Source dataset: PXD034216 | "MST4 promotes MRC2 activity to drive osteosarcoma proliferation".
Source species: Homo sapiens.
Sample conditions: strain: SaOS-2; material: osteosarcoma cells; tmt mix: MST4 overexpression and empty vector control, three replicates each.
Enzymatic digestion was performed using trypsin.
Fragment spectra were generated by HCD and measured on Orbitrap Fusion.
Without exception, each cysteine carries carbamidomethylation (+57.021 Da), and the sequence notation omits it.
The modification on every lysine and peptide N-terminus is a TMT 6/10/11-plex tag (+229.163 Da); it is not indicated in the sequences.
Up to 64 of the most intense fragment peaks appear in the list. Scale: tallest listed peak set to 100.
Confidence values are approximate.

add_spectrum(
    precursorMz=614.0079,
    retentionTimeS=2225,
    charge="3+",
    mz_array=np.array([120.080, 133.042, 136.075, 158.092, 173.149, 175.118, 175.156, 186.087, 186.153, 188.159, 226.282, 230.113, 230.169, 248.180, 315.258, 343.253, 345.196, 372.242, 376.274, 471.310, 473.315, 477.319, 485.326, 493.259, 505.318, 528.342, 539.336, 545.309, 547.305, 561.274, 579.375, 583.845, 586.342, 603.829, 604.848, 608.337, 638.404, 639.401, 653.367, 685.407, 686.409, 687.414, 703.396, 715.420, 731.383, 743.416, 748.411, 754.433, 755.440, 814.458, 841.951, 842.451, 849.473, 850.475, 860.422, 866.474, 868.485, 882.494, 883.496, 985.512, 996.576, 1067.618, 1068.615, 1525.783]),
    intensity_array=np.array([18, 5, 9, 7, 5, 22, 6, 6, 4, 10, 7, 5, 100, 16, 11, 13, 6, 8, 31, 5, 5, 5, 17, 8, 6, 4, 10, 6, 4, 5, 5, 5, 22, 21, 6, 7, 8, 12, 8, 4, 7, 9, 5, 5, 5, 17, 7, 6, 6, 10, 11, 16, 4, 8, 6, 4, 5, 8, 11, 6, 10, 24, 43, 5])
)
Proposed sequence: DFKENNVVFNR [strong, 90%]
Modifications: only the fixed ones
Chemical formula: C77[13C]8H132N20[15N]2O23
Theoretical neutral mass: 1839.0045 Da
Precursor error: -1.4 ppm
Explained intensity: 29%
Protein match: Mitochondrial import inner membrane translocase subunit TIM44 (TIMM44, O43615)
Protein positions: 247-257
Protein's organism: Homo sapiens
Measured neutral mass: 1839.002 Da
Order taken from the database: F2-N5, V8-N10
Peak labels: 175.118 y1 | 748.411 y6 | 345.196 b1 | 603.829 b6^2 | 653.367 b7^2 | 158.092 y1-NH3 | 731.383 y6-NH3 | 608.337 precursor-NH3^3 | 120.080 imm. F | 230.169 whole tag